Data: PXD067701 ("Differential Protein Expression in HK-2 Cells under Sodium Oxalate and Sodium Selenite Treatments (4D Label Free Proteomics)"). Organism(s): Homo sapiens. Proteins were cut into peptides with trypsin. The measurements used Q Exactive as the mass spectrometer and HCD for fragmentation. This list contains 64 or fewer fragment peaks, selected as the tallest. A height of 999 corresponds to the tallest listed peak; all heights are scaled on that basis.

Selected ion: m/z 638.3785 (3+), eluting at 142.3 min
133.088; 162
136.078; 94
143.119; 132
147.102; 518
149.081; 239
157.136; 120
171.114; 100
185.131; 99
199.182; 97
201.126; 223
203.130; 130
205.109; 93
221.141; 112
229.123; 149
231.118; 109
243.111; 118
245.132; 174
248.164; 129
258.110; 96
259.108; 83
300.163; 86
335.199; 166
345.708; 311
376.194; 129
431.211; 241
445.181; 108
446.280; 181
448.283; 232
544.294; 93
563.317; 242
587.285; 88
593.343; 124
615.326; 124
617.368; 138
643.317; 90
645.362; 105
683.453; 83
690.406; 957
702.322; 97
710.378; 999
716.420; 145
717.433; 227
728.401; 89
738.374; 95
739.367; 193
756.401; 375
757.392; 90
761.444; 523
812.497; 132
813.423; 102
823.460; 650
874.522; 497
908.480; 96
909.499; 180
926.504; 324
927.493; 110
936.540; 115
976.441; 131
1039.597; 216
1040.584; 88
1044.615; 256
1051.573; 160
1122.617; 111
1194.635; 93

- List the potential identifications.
  IGLNETQLGIIAPFWLK [0.99]

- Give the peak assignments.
  446.280 [y3]; 593.343 [y4]; 690.406 [y5]; 345.708 [y5++]; 761.444 [y6]; 874.522 [y7]; 1044.615 [y9]; 171.114 [b2]; 756.401 [b7]; 926.504 [b9]; 1039.597 [b10]; 738.374 [b7-H2O]; 739.367 [b7-NH3]; 908.480 [b9-H2O]; 143.119 [a2]; 728.401 [a7]; 431.211 [internal PFW]; 544.294 [internal PFWL]

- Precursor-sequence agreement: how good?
  The expected m/z is 638.3680, making the error +16.4 ppm.

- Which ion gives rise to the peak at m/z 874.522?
  The ion at m/z 874.522 is y7, corresponding to the last 7 residues (IAPFWLK), charge 1+.

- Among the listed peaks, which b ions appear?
  b2, b7, b9 and b10.